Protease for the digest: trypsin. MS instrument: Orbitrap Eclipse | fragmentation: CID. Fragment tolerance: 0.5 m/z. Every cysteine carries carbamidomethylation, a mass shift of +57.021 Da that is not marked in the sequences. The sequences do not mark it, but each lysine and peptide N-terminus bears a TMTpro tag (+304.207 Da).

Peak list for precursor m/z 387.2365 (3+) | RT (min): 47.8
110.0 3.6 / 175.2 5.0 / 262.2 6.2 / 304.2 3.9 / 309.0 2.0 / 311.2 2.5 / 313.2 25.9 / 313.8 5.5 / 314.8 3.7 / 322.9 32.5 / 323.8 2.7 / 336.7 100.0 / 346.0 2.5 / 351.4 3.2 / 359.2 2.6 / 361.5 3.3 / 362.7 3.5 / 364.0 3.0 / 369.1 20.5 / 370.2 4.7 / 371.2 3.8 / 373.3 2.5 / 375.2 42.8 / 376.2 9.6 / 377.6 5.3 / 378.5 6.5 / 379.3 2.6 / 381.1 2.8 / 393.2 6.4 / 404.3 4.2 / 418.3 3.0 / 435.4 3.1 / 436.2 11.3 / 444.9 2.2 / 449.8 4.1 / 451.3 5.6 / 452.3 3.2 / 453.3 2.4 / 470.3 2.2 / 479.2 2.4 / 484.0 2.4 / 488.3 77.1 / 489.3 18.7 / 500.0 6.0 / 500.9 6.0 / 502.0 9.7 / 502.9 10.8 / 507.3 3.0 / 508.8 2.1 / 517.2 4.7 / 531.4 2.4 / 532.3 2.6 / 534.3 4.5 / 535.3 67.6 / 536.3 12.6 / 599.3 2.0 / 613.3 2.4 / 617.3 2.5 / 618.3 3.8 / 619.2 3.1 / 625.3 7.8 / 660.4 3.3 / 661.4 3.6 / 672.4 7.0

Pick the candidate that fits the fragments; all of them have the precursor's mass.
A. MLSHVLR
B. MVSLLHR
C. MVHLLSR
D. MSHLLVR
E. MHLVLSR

C, that is, MVHLLSR.

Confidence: 0.99
Fragment annotation: 175.2 = y1, 262.2 = y2, 375.2 = y3, 488.3 = y4, 625.3 = y5, 313.2 = y5 2+, 362.7 = y6 2+, 436.2 = b1, 535.3 = b2, 672.4 = b3, 336.7 = b3 2+, 507.3 = a2, 110.0 = imm. H, 376.2 = y3 isotope, 489.3 = y4 isotope, 536.3 = b2 isotope